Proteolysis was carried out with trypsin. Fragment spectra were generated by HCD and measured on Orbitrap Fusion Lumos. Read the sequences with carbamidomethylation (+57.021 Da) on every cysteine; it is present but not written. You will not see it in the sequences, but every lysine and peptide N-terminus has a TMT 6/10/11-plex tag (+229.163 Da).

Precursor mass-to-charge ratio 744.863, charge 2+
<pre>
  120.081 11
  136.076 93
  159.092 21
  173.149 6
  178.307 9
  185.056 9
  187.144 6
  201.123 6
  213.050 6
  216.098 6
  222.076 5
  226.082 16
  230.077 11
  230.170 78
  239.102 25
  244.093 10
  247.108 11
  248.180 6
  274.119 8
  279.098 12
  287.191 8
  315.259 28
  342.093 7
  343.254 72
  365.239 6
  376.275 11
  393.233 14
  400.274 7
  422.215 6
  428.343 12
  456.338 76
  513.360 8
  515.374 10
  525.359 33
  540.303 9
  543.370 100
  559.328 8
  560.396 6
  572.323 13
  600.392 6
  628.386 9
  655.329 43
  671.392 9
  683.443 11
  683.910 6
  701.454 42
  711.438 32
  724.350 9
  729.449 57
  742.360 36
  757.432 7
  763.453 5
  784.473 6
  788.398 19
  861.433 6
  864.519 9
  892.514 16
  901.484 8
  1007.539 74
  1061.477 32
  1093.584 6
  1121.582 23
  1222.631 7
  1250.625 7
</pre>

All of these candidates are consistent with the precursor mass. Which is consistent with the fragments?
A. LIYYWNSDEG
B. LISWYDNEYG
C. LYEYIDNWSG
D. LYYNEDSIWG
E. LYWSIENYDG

Candidate B, LISWYDNEYG. Matched ions (b and y): 2 for A, 9 for B, 1 for C, 1 for D and 2 for E.

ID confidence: 0.99
Annotation: 239.102 y(2); 343.254 b(1); 456.338 b(2); 543.370 b(3); 729.449 b(4); 892.514 b(5); 1007.539 b(6); 1121.582 b(7); 1250.625 b(8); 525.359 b(3)-18; 711.438 b(4)-18; 315.259 a(1); 428.343 a(2); 515.374 a(3); 701.454 a(4); 864.519 a(5); 1093.584 a(7); 1222.631 a(8); 201.123 IS internal; 216.098 NE-28 internal; 226.082 NE-18 internal; 230.077 DN internal; 244.093 NE internal; 274.119 SW internal; 279.098 YD internal; 136.076 Imm-Y; 159.092 Imm-W; 230.170 cleaved tag